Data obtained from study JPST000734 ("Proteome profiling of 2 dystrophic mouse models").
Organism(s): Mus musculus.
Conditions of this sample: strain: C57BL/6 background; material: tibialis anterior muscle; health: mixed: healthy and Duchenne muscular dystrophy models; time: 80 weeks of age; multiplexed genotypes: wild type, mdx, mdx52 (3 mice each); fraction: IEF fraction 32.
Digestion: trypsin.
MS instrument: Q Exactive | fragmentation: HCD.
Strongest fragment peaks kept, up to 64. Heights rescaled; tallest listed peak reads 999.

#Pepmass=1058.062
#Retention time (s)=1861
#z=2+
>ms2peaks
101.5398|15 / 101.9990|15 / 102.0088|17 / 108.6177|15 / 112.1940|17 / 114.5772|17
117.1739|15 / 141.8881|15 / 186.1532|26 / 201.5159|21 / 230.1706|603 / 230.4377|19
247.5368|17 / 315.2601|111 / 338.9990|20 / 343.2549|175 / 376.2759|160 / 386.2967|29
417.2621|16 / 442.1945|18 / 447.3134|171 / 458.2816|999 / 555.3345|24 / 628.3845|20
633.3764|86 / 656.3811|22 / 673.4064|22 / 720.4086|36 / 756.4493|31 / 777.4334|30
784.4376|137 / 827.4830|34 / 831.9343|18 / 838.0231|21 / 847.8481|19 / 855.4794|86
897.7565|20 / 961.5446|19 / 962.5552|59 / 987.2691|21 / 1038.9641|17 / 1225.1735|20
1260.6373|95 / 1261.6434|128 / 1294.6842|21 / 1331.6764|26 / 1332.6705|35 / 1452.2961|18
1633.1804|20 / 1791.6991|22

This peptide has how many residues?
17 residues long.

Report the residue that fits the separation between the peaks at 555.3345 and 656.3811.
Observed 101.0466, residue mass 101.0477, matched to threonine (T).

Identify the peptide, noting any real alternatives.
[TMT6plex]-LDPTQAPSGNQGSGEAK[TMT6plex]
How sure: 0.99

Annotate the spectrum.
{"230.1706": "tag ion", "315.2601": "a1", "343.2549": "b1", "376.2759": "y1", "442.1945": "int. DPTQ", "447.3134": "y2", "458.2816": "b2", "555.3345": "b3", "628.3845": "a4", "633.3764": "y4", "656.3811": "b4", "720.4086": "y5", "756.4493": "a5", "777.4334": "y6", "784.4376": "b5", "827.4830": "a6", "855.4794": "b6", "1260.6373": "y11", "1261.6434": "y11 M+1", "1331.6764": "y12", "1332.6705": "y12 M+1"}

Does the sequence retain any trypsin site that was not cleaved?
It has none.

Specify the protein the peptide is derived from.
Myosin light chain kinase 2, skeletal/cardiac muscle (Mylk2, Q8VCR8), residues 129 to 145.

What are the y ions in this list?
y1, y2, y4, y5, y6, y11 and y12.